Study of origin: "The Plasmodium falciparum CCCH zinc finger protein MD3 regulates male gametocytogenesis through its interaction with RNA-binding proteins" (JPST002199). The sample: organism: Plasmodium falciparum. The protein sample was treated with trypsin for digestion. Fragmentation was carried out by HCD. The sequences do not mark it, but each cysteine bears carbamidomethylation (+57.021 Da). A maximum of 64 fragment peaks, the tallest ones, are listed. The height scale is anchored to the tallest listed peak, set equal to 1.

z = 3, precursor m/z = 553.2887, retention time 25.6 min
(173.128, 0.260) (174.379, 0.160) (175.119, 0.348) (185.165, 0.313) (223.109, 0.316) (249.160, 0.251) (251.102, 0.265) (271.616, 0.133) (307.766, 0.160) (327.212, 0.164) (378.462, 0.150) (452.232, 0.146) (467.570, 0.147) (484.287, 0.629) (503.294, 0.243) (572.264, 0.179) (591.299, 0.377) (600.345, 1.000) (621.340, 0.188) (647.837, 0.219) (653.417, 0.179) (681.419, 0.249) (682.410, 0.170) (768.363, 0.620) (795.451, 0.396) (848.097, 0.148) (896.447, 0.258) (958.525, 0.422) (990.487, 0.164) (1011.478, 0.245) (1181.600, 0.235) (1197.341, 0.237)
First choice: ISYIGLDKSQTYNR
P(correct): 99%
Formula: C73H116N20O24
Theoretical neutral mass: 1656.8471 Da
Precursor mass error: -1.7 ppm
Intensity explained: 30%
Bond coverage: 7 of 13
Observed mass: 1656.844 Da
Stretches of unproven order: I1-Y3, G5-L6, S9-T11, Y12-N13
Assignments:
(173.128, 0.260)[a2] (174.379, 0.160)[unknown] (175.119, 0.348)[y1] (185.165, 0.313)[unknown] (223.109, 0.316)[unknown] (249.160, 0.251)[unknown] (251.102, 0.265)[unknown] (271.616, 0.133)[unknown] (307.766, 0.160)[unknown] (327.212, 0.164)[unknown] (378.462, 0.150)[unknown] (452.232, 0.146)[y3] (467.570, 0.147)[unknown] (484.287, 0.629)[unknown] (503.294, 0.243)[unknown] (572.264, 0.179)[unknown] (591.299, 0.377)[y10 2+] (600.345, 1.000)[unknown] (621.340, 0.188)[unknown] (647.837, 0.219)[y11 2+] (653.417, 0.179)[unknown] (681.419, 0.249)[unknown] (682.410, 0.170)[unknown] (768.363, 0.620)[y6] (795.451, 0.396)[unknown] (848.097, 0.148)[unknown] (896.447, 0.258)[y7] (958.525, 0.422)[unknown] (990.487, 0.164)[unknown] (1011.478, 0.245)[y8] (1181.600, 0.235)[y10] (1197.341, 0.237)[unknown]